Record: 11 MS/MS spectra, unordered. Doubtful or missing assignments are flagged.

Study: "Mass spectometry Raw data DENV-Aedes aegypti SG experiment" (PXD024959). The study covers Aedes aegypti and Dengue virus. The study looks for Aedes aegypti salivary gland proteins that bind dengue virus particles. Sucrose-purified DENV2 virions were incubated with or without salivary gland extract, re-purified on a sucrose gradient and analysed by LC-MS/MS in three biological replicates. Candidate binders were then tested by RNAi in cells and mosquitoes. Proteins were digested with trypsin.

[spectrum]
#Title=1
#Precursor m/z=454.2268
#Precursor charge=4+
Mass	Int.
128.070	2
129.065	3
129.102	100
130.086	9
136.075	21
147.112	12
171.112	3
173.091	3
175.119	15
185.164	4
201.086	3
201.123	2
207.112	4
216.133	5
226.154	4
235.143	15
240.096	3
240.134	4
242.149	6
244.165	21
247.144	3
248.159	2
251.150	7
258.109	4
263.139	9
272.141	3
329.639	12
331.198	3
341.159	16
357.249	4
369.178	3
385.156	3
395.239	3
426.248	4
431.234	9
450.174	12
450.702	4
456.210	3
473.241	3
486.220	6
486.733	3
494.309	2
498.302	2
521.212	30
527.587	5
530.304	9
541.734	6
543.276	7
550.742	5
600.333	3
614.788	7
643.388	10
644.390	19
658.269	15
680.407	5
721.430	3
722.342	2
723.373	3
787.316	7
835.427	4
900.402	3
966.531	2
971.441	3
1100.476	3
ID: SKEQIKEALEHAC(+57.02)DR
Reliability: confident, 99%
PTMs: carbamidomethylation on C13
Fragment annotation:
* 173.09 = b(3)^2
* 175.12 = y(1)
* 216.13 = b(2)
* 329.64 = y(5)^2
* 385.16 = y(6)-H2O^2
* 450.17 = y(3)
* 450.70 = y(7)^2
* 456.21 = b(4)-NH3
* 486.22 = y(8)^2
* 521.21 = y(4)
* 541.73 = y(9)-H2O^2
* 550.74 = y(9)^2
* 614.79 = y(10)^2
* 658.27 = y(5)
* 787.32 = y(6)
* 900.40 = y(7)
* 971.44 = y(8)
* 1100.48 = y(9)

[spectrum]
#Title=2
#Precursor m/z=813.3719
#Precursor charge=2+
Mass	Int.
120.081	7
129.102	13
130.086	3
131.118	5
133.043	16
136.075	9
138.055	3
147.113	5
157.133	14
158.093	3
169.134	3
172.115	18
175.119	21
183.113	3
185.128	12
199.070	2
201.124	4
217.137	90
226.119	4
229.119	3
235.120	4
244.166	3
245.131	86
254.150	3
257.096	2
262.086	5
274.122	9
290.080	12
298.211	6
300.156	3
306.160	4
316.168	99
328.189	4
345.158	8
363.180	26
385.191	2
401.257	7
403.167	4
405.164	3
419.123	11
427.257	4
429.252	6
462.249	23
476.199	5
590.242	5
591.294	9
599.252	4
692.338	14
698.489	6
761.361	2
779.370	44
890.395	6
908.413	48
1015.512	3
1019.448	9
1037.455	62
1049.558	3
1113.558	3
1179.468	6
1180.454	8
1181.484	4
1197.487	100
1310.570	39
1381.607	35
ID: MLALC(+57.02)EESTEVGMR
Reliability: confident, 99%
PTMs: carbamidomethylation on C5
Fragment annotation:
* 133.04 = immonium C(cam)
* 157.13 = int. LA-CO
* 158.09 = y(1)-NH3
* 175.12 = y(1)
* 185.13 = int. LA
* 201.12 = int. EV-CO
* 217.14 = a(2)
* 229.12 = int. EV
* 245.13 = b(2)
* 262.09 = int. C(+57.02)E-CO
* 274.12 = int. LC(+57.02)
* 290.08 = int. C(+57.02)E
* 298.21 = int. LAL
* 306.16 = y(2)
* 316.17 = b(3)
* 345.16 = int. ALC(+57.02)
* 363.18 = y(3)
* 401.26 = a(4)
* 403.17 = int. LC(+57.02)E
* 419.12 = int. C(+57.02)EE
* 429.25 = b(4)
* 462.25 = y(4)
* 590.24 = y(10)-H2O^2
* 591.29 = y(5)
* 599.25 = y(10)^2
* 692.34 = y(6)
* 761.36 = y(7)-H2O
* 779.37 = y(7)
* 890.40 = y(8)-H2O
* 908.41 = y(8)
* 1019.45 = y(9)-H2O
* 1037.46 = y(9)
* 1179.47 = y(10)-H2O
* 1180.45 = y(10)-NH3
* 1197.49 = y(10)
* 1310.57 = y(11)
* 1381.61 = y(12)

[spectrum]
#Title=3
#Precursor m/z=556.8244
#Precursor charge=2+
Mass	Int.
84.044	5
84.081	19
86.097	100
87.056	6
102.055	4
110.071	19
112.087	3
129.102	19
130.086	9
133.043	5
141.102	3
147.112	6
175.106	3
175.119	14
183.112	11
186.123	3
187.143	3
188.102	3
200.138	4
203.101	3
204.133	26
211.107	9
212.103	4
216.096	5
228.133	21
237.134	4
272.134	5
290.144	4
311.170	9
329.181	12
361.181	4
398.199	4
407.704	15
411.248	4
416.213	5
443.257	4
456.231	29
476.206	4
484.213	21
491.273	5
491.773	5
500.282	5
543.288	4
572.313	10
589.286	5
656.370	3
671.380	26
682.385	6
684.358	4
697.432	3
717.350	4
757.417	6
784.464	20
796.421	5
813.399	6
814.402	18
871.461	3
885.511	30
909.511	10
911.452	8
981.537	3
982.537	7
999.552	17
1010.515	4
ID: INTLVRPDGK
Reliability: confident, 99%
PTMs: none; Taxon: Aedes aegypti
Fragment annotation:
* 84.08 = immonium K-NH3
* 86.10 = immonium L/I
* 87.06 = immonium N
* 112.09 = immonium R-NH3
* 129.10 = y(1)-H2O
* 130.09 = y(1)-NH3
* 147.11 = y(1)
* 186.12 = y(2)-H2O
* 188.10 = int. NT-CO
* 200.14 = a(2)
* 204.13 = y(2)
* 211.11 = b(2)-NH3
* 216.10 = int. NT
* 228.13 = b(2)
* 311.17 = b(3)-H2O
* 329.18 = b(3)
* 398.20 = y(4)-H2O
* 416.21 = y(4)
* 443.26 = y(8)^2
* 491.27 = y(9)-H2O^2
* 491.77 = y(9)-H2O^2 13C
* 500.28 = y(9)^2
* 572.31 = y(5)
* 671.38 = y(6)
* 697.43 = b(6)
* 784.46 = y(7)
* 885.51 = y(8)
* 909.51 = b(8)
* 981.54 = y(9)-H2O
* 999.55 = y(9)

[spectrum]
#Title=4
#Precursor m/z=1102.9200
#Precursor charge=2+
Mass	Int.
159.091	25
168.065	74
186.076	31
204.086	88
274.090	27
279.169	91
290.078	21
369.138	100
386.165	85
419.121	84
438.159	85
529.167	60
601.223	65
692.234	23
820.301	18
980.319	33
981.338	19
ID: (-17.03)-QAADC(+57.02)YQC(+57.02)LNDWC(+57.02)EEFL
Reliability: fairly confident, 90%
PTMs: cyclisation to pyroglutamate on the N-terminus, carbamidomethylation on C5, carbamidomethylation on C8 and carbamidomethylation on C13; Taxon: Aedes aegypti
Fragment annotation:
* 159.09 = immonium W
* 279.17 = y(2)
* 369.14 = b(4)
* 419.12 = int. C(+57.02)EE
* 529.17 = b(5)
* 692.23 = b(6)
* 980.32 = b(8)

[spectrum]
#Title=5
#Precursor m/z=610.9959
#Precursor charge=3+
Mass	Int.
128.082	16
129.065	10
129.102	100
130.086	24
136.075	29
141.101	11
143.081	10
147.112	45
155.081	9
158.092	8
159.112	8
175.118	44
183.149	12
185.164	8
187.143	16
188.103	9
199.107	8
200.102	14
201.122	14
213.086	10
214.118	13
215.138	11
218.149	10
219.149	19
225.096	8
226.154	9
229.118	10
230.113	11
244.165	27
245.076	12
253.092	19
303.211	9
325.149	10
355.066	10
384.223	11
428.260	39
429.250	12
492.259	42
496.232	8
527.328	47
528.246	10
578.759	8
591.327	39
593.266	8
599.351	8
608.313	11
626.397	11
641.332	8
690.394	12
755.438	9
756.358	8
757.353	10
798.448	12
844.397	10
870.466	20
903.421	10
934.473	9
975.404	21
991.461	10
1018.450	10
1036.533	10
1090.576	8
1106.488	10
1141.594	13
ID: LKQTQAQVDEVVGIM(+15.99)R
Reliability: fairly confident, 90%
PTMs: oxidation on M15
Fragment annotation:
* 158.09 = y(1)-NH3
* 175.12 = y(1)
* 428.26 = y(4)-CH4SO
* 492.26 = y(4)
* 527.33 = y(5)-CH4SO
* 591.33 = y(5)
* 599.35 = b(5)
* 608.31 = y(11)-NH3^2
* 626.40 = y(6)-CH4SO
* 690.39 = y(6)
* 755.44 = y(7)-CH4SO
* 798.45 = b(7)
* 870.47 = y(8)-CH4SO
* 934.47 = y(8)
* 1141.59 = b(10)

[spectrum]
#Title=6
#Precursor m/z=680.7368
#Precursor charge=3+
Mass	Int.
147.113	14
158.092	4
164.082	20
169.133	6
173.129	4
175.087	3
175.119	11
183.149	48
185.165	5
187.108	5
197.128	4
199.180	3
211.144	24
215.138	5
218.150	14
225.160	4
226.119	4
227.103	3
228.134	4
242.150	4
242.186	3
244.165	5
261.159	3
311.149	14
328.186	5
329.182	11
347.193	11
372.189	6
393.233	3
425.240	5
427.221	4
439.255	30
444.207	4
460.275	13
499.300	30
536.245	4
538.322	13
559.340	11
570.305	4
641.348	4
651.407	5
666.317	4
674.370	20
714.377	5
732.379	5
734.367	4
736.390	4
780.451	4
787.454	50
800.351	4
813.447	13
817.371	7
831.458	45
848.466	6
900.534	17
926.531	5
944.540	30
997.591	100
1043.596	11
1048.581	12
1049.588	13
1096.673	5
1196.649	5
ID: IKQSSTSVLVPIIDVIEAK
Reliability: confident, 99%
PTMs: none
Fragment annotation:
* 147.11 = y(1)
* 169.13 = int. VP-CO
* 183.15 = int. PI-CO
* 187.11 = int. SV
* 197.13 = int. VP
* 211.14 = int. PI
* 218.15 = y(2)
* 225.16 = b(2)-NH3
* 242.19 = b(2)
* 328.19 = int. IDV
* 329.18 = y(3)-H2O
* 347.19 = y(3)
* 439.26 = int. PIID
* 460.28 = y(4)
* 499.30 = y(9)^2
* 538.32 = int. PIIDV
* 559.34 = y(5)
* 651.41 = int. PIIDVI
* 674.37 = y(6)
* 714.38 = b(7)-H2O
* 732.38 = b(7)
* 787.45 = y(7)
* 813.45 = b(8)-H2O
* 831.46 = b(8)
* 900.53 = y(8)
* 926.53 = b(9)-H2O
* 944.54 = b(9)
* 997.59 = y(9)
* 1043.60 = b(10)
* 1096.67 = y(10)

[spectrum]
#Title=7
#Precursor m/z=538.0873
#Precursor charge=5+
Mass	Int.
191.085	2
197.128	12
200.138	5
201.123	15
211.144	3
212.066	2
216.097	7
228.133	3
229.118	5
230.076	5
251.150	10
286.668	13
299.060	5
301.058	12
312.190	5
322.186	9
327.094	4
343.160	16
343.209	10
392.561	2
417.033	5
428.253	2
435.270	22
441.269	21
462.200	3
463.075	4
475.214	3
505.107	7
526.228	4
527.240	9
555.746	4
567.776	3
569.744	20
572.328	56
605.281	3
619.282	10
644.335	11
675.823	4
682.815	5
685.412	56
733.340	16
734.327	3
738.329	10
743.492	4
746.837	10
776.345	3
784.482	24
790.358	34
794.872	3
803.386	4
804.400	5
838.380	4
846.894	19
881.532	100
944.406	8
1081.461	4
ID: LSQDDDRGLGHGVLDNLPVLHIFR
Reliability: fairly confident, 90%
PTMs: none
Fragment annotation:
* 197.13 = int. PV
* 200.14 = int. NL-CO
* 201.12 = b(2)
* 211.14 = int. LP
* 216.10 = int. SQ
* 228.13 = int. NL
* 229.12 = int. LD
* 230.08 = int. DN
* 251.15 = int. LH
* 286.67 = y(4)^2
* 322.19 = y(2)
* 343.16 = int. LDN
* 343.21 = y(5)^2
* 435.27 = y(3)
* 441.27 = y(7)^2
* 572.33 = y(4)
* 675.82 = b(13)^2
* 685.41 = y(5)
* 784.48 = y(6)
* 838.38 = b(16)-NH3^2
* 846.89 = b(16)^2
* 881.53 = y(7)

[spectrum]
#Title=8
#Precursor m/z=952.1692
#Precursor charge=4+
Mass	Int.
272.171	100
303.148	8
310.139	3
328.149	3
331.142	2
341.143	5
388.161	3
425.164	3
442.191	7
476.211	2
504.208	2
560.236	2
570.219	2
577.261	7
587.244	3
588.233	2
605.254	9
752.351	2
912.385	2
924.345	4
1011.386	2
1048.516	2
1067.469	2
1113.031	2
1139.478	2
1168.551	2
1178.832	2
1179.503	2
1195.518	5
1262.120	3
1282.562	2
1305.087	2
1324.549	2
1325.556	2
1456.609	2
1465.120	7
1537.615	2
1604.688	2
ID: not identified

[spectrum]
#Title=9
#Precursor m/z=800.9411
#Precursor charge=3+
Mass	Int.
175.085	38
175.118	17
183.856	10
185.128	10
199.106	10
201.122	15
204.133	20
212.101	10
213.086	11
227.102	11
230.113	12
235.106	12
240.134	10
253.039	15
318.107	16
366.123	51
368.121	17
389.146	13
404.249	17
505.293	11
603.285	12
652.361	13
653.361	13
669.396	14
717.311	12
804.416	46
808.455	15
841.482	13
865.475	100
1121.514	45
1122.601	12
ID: none found

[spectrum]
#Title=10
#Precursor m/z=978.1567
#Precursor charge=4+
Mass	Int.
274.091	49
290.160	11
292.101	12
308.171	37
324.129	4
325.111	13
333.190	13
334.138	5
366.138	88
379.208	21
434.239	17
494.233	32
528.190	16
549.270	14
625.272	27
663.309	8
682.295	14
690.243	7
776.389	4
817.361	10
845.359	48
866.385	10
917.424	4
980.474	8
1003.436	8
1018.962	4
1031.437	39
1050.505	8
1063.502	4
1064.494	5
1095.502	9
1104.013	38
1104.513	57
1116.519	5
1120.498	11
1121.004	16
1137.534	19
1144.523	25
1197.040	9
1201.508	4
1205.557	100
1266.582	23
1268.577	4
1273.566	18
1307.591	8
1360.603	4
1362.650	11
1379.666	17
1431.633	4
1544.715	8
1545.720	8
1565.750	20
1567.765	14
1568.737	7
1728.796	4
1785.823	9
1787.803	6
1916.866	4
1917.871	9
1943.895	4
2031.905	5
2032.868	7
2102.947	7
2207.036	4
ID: no peptide assigned

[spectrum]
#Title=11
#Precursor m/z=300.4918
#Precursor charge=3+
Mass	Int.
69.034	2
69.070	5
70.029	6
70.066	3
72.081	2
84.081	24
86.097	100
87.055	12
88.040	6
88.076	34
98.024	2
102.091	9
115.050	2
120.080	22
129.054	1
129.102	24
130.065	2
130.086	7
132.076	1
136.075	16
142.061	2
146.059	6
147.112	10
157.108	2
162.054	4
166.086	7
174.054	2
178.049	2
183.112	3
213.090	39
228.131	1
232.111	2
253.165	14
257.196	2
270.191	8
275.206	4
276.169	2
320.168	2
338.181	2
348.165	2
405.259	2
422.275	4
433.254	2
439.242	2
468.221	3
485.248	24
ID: no confident match